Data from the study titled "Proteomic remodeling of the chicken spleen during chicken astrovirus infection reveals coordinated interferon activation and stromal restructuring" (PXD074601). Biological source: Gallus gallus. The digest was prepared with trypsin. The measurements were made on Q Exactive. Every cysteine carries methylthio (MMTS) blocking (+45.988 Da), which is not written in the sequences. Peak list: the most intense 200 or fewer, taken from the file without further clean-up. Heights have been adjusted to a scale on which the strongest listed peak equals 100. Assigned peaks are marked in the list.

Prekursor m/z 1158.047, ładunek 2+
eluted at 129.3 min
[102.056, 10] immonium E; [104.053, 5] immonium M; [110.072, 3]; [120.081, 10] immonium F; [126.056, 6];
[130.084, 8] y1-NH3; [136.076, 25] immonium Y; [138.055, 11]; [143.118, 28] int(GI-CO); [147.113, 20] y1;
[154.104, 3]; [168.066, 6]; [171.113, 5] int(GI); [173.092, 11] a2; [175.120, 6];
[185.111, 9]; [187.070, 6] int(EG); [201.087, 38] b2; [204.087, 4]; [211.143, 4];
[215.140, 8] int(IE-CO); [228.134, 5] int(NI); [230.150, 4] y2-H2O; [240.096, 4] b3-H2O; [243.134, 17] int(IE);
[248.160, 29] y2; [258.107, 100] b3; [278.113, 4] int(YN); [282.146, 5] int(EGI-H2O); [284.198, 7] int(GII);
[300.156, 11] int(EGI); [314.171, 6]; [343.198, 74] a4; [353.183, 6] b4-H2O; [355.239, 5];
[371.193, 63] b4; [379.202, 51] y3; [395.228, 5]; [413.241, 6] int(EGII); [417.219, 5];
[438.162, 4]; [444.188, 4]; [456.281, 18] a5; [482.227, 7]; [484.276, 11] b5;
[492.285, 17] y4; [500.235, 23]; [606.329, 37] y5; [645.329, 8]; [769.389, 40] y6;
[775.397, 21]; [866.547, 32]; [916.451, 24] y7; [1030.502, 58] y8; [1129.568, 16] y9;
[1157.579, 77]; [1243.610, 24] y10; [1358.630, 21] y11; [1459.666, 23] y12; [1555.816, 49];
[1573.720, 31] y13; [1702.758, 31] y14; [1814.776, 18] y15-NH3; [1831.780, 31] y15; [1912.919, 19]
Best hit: AEGIIEENTDNVNFYNIMTK
Match probability: 99%
Runners-up: nothing close
PTMs: none
Elemental formula: C100H155N25O36S
Backbone bonds with an ion: 18 of 19
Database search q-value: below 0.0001
Measured neutral mass: 2314.079 Da